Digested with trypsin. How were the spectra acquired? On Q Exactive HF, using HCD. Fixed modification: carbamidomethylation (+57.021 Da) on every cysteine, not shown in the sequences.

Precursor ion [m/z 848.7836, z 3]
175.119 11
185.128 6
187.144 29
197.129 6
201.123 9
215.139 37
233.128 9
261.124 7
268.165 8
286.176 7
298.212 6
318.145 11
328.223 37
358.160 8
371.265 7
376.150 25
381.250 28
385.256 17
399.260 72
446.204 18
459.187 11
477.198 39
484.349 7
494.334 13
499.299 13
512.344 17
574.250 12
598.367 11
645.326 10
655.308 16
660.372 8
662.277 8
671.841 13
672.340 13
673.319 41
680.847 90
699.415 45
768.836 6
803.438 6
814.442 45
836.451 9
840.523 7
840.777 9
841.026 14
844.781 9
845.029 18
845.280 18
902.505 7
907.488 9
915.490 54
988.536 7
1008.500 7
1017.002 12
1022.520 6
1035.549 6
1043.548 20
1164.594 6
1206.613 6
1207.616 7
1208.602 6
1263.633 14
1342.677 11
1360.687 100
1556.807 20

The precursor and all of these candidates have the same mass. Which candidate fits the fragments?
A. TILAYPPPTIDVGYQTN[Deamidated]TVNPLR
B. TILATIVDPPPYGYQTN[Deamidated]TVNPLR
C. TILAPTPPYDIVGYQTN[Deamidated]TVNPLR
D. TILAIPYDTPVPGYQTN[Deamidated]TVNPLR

Result: D, TILAIPYDTPVPGYQTN[Deamidated]TVNPLR.

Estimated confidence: firm
Labelled peaks:
| m/z | ion |
|---|---|
| 175.119 | y1 |
| 185.128 | internal LA |
| 187.144 | a2 |
| 197.129 | b2-H2O |
| 201.123 | internal TV |
| 215.139 | b2 |
| 233.128 | internal PY-CO |
| 261.124 | internal PY |
| 298.212 | internal ILA |
| 318.145 | internal PGY |
| 328.223 | b3 |
| 371.265 | a4 |
| 376.150 | internal PYD |
| 381.250 | b4-H2O |
| 385.256 | y3 |
| 399.260 | b4 |
| 446.204 | internal PGYQ |
| 477.198 | internal PYDT |
| 484.349 | a5 |
| 494.334 | b5-H2O |
| 499.299 | y4 |
| 512.344 | b5 |
| 574.250 | internal PYDTP |
| 598.367 | y5 |
| 662.277 | internal PGYQTN[Deamidated] |
| 671.841 | y12-H2O^2 |
| 672.340 | y12-H2O^2 iso1 |
| 673.319 | internal PYDTPV |
| 680.847 | y12^2 |
| 699.415 | y6 |
| 814.442 | y7 |
| 915.490 | y8 |
| 988.536 | b9 |
| 1017.002 | y18^2 |
| 1043.548 | y9 |
| 1206.613 | y10 |
| 1207.616 | y10 iso1 |
| 1263.633 | y11 |
| 1342.677 | y12-H2O |
| 1360.687 | y12 |
| 1556.807 | y14 |